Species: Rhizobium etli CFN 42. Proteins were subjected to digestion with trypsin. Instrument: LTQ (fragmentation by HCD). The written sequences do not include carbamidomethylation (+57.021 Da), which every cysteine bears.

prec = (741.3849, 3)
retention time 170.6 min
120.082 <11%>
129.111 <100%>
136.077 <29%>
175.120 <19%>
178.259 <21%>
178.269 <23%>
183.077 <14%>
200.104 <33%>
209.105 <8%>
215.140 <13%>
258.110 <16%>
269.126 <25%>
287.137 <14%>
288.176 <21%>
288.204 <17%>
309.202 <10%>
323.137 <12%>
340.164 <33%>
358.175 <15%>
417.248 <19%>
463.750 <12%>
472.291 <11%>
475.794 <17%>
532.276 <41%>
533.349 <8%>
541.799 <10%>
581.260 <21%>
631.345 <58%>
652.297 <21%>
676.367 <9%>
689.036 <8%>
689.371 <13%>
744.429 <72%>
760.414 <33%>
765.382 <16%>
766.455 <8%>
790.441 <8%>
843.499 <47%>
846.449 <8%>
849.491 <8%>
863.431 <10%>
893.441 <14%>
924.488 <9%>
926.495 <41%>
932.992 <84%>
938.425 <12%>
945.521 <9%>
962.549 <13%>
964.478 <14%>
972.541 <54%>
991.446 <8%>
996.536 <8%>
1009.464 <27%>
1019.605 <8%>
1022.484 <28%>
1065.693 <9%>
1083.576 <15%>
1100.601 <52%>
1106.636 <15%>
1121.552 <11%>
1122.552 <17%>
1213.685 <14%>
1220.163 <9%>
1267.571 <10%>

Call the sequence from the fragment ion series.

The precursor m/z of 741.3849 at charge 3+ translates to a neutral mass of 2221.133 Da.

y ladder from the C-terminus, baseline water + proton = 19.018:
y1 175.120: +156.102 = R
y2 288.204: +113.084 = L/I
y3 417.248: +129.044 = E
y4 532.276: +115.028 = D
y5 631.345: +99.069 = V
y6 744.429: +113.084 = L/I
y7 843.499: +99.070 = V
y8 972.541: +129.042 = E
y9 1100.601: +128.060 = Q
y10 1213.685: +113.084 = L/I
Mass difference, last y ion to MH+: 1008.46 = a gap, not read here

b series, N-terminal residue first, counted from a proton (1.007):
b2 200.104: +199.097 = a mass that would fit A + Q
b3 287.137: +87.033 = S
b4 358.175: +71.038 = A
b? 938.425: +580.250 = a gap, not read here
b? 1009.464: +71.039 = A
b? 1122.552: +113.088 = L/I

That gives {199.097}SA{580.250}ALQEVLVDELR; these steps do not settle the rest. Each L may be isoleucine.

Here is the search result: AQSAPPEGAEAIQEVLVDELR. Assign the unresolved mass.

199.097: AQ, 199.096 by calculation
580.250: PPEGAE, 580.249 by calculation
Calculated mass 2221.123 Da; observed 2221.133 Da.

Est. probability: 0.99
Peak labels: y1 +R (175.120); y2 +L (288.204); y3 +E (417.248); y4 +D (532.276); y5 +V (631.345); y6 +L (744.429); y7 +V (843.499); y8 +E (972.541); y9 +Q (1100.601); y10 +I (1213.685); y17^2 (932.992); b2 +AQ (200.104); b3 +S (287.137); b4 +A (358.175); b10 (938.425); b11 +A (1009.464); b12 +I (1122.552); y9-NH3 (1083.576); y9-H2O^2 (541.799); b2-NH3 (183.077); b3-H2O (269.126); b4-H2O (340.164); b11-H2O (991.446); int. QE (258.110); int. PPEGAE (581.260)